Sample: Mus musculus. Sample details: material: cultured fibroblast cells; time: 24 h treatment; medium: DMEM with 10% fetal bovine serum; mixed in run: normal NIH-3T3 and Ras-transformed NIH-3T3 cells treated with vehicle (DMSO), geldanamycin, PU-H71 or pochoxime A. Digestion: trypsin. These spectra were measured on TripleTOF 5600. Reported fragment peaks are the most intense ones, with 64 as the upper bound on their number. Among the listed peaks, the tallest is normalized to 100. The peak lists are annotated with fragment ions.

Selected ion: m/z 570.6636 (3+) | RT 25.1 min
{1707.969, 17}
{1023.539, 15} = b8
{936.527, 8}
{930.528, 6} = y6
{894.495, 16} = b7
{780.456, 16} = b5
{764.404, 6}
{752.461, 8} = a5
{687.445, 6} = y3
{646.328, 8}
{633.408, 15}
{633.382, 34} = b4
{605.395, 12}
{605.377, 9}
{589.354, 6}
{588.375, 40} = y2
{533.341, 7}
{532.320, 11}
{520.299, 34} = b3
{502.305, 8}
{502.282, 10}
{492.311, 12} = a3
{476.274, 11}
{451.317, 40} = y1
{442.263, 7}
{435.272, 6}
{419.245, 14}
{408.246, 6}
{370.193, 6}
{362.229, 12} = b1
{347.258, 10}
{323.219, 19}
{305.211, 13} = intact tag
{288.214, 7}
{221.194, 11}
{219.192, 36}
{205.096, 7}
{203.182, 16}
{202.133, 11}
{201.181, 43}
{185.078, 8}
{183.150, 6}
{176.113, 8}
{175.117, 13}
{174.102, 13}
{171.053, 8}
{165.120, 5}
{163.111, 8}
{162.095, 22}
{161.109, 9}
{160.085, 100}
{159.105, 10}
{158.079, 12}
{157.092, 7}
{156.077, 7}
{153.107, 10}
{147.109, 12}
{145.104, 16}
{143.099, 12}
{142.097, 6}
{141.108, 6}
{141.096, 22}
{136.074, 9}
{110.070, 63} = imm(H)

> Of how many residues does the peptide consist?
The peptide has 11 residues.

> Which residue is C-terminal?
Lysine, K.

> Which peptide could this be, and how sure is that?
{"(+304.21)-GGTLFGGEVHK(+304.21)": "99%"}